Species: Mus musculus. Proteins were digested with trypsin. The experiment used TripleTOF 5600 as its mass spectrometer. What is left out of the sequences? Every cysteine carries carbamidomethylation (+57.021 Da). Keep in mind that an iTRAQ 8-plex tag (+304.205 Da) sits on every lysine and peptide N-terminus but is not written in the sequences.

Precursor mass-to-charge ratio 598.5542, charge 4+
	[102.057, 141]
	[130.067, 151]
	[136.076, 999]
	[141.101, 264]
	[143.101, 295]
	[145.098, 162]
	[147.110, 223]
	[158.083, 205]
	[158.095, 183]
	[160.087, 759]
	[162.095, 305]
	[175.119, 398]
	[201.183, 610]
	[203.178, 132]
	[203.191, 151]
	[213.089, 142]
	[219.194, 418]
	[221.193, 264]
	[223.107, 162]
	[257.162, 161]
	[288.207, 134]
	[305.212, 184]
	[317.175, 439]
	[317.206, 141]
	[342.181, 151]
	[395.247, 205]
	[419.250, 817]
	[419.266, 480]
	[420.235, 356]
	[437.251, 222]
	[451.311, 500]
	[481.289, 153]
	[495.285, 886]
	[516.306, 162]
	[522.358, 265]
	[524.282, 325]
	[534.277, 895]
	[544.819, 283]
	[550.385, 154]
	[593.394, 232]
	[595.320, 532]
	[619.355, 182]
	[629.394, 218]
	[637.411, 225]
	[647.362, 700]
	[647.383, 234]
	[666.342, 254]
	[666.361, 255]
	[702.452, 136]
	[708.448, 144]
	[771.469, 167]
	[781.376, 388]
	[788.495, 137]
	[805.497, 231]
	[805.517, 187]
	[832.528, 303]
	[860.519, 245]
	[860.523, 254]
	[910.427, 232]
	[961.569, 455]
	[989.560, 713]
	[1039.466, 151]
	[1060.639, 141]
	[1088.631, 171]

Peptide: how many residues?
Its length is 19 residues.

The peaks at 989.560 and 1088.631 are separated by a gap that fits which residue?
The spacing of 99.071 matches valine (V), whose residue mass is 99.068.

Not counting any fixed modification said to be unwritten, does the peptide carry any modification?
No, there is none to report.

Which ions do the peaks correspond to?
175.12 = y1, 437.25 = y3, 524.28 = y4, 595.32 = y5, 666.36 = y6, 781.38 = y7, 910.43 = y8, 1039.47 = y9, 702.45 = b4, 395.25 = b5 2+, 860.52 = b6, 989.56 = b7, 495.29 = b7 2+, 1088.63 = b8, 544.82 = b8 2+, 158.10 = y1-NH3, 257.16 = y2-NH3, 771.47 = b5-H2O, 832.53 = a6, 961.57 = a7, 1060.64 = a8, 136.08 = immonium Y, 305.21 = whole tag

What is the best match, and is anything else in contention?
RGAISAEVYTEEDAASYVR
Match confidence: very high
Other possibilities: nothing close

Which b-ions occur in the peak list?
b4, b5, b6, b7 and b8.

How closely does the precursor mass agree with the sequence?
The calculated m/z comes out at 598.5578, for an error of -6.0 ppm.

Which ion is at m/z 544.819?
The ion b8 2+ accounts for m/z 544.819: the first 8 residues (RGAISAEV), charge 2+.